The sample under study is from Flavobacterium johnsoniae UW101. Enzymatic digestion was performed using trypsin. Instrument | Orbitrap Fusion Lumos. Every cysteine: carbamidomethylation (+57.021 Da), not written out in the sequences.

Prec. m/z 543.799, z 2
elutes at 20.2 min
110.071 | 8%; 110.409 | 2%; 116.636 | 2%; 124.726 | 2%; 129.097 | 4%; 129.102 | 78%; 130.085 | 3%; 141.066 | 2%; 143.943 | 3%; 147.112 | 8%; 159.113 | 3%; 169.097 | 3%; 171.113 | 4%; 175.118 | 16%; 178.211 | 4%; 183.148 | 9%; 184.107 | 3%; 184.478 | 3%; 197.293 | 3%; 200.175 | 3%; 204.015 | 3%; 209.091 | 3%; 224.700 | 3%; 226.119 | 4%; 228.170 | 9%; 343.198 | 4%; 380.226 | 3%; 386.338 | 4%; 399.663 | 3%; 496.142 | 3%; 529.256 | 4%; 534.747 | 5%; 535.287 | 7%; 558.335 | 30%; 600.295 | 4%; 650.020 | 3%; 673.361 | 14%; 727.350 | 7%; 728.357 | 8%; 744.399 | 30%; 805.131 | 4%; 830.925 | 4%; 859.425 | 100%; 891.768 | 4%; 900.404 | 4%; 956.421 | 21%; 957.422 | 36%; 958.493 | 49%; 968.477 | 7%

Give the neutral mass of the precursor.
1085.583 Da, from (m/z − 1.00728) × 2.

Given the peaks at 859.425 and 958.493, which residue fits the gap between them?
The separation is 99.068, consistent with valine (V) at residue mass 99.068.

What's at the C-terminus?
That is arginine (R).

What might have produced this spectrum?
KVDADGNVIR - very strong, 99%

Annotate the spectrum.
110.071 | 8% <unknown>; 110.409 | 2% <unknown>; 116.636 | 2% <unknown>; 124.726 | 2% <unknown>; 129.097 | 4% <unknown>; 129.102 | 78% <unknown>; 130.085 | 3% <unknown>; 141.066 | 2% <unknown>; 143.943 | 3% <unknown>; 147.112 | 8% <unknown>; 159.113 | 3% <unknown>; 169.097 | 3% <unknown>; 171.113 | 4% <unknown>; 175.118 | 16% <y1>; 178.211 | 4% <unknown>; 183.148 | 9% <unknown>; 184.107 | 3% <unknown>; 184.478 | 3% <unknown>; 197.293 | 3% <unknown>; 200.175 | 3% <a2>; 204.015 | 3% <unknown>; 209.091 | 3% <unknown>; 224.700 | 3% <unknown>; 226.119 | 4% <unknown>; 228.170 | 9% <b2>; 343.198 | 4% <b3>; 380.226 | 3% <unknown>; 386.338 | 4% <unknown>; 399.663 | 3% <unknown>; 496.142 | 3% <unknown>; 529.256 | 4% <b5>; 534.747 | 5% <unknown>; 535.287 | 7% <parent-NH3^2>; 558.335 | 30% <y5>; 600.295 | 4% <unknown>; 650.020 | 3% <unknown>; 673.361 | 14% <y6>; 727.350 | 7% <unknown>; 728.357 | 8% <unknown>; 744.399 | 30% <y7>; 805.131 | 4% <unknown>; 830.925 | 4% <unknown>; 859.425 | 100% <y8>; 891.768 | 4% <unknown>; 900.404 | 4% <unknown>; 956.421 | 21% <unknown>; 957.422 | 36% <unknown>; 958.493 | 49% <y9>; 968.477 | 7% <unknown>

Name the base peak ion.
The peak at m/z 859.425 belongs to y8, i.e. the last 8 residues (DADGNVIR), charge 1+.